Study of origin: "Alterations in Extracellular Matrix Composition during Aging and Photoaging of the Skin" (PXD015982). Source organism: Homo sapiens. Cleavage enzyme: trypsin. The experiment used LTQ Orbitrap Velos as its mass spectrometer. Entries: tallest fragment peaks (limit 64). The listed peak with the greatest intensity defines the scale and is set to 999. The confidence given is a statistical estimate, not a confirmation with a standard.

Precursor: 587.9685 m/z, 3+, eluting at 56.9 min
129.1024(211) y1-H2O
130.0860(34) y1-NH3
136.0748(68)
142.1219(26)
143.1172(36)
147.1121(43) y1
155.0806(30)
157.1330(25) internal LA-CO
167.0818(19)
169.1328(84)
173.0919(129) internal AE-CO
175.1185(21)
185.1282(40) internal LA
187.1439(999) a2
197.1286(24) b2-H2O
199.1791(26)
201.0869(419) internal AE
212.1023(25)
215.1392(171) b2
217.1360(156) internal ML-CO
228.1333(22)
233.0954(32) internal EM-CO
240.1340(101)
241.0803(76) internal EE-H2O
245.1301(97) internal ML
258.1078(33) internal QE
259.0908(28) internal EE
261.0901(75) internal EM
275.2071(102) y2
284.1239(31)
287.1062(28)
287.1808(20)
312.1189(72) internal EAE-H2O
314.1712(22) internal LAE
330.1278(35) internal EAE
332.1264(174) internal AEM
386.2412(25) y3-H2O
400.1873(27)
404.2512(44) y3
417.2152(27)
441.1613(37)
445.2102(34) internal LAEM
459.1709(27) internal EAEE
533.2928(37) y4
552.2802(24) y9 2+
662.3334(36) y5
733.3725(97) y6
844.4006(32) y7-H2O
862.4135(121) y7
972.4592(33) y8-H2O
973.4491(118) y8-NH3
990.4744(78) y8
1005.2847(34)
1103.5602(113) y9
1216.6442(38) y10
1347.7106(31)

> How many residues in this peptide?
Residues: 15.

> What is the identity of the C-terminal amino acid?
Lysine [K].

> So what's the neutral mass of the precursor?
1760.884 Da, calculated as (m/z − 1.00728) × 3.

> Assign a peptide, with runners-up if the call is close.
TLAEMLLQEAEEEKK [99%]